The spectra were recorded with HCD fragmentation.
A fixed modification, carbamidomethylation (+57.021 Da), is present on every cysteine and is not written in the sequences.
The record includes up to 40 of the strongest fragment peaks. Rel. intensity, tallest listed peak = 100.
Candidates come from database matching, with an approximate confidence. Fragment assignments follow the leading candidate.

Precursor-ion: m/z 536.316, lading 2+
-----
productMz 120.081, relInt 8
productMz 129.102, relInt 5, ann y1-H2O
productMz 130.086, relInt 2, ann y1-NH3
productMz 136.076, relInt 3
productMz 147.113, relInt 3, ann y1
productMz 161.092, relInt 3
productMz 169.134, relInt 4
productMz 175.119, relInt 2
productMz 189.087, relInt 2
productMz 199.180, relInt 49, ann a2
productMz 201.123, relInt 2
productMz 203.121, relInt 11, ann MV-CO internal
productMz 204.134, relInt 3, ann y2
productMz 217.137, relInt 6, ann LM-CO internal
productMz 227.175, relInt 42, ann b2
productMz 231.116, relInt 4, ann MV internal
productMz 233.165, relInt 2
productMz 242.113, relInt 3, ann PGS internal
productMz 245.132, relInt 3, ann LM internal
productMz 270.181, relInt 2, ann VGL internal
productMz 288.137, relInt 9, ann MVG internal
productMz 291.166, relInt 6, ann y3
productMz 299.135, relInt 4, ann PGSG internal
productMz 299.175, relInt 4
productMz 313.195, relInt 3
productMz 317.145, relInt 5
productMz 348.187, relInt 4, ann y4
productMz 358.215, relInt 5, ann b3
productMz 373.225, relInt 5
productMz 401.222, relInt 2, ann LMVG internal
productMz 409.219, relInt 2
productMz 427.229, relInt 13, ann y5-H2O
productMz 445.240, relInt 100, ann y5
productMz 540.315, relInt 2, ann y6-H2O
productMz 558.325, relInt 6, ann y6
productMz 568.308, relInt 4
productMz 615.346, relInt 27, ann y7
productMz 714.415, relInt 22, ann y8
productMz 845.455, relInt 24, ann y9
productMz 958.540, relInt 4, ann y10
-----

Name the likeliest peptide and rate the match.
1. ILMVGLPGSGK (99%)

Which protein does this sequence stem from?
Heterogeneous nuclear ribonucleoprotein U-like protein 2 (HNRNPUL2, Q1KMD3), residues 455 to 465.